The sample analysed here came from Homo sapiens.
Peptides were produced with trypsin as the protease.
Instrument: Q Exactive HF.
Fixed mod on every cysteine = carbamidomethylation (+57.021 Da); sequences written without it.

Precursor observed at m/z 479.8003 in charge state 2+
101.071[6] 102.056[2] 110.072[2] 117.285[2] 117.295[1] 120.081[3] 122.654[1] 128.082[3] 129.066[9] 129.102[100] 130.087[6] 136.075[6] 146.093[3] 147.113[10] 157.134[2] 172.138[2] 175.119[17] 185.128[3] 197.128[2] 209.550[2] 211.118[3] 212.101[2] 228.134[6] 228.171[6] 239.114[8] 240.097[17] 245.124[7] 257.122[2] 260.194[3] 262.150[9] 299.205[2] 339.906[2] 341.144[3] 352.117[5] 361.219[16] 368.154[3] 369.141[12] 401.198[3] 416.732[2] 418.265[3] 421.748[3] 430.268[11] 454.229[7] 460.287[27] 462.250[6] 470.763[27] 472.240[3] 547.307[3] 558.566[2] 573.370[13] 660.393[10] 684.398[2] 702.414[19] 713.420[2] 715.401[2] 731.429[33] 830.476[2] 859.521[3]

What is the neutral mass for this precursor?
957.586 Da; that is (m/z − 1.00728) times 2.

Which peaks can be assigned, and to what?
102.056: Imm-E
129.102: y1-H2O
130.087: y1-NH3
147.113: y1
228.171: b2
260.194: y2
299.205: b3
418.265: y4
421.748: y8-NH3^2
430.268: y8^2
547.307: y5
660.393: y6
713.420: y7-H2O
731.429: y7
859.521: y8

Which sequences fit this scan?
VKALESALK
Certainty: 99%
Probably mixed in: QQEIVVSR, charge 2, m/z 479.77; its peaks: y1 175.119, b2 257.122, y2 262.150, y3 361.219, y4 460.287, y5 573.370, y6 702.414, y7 830.476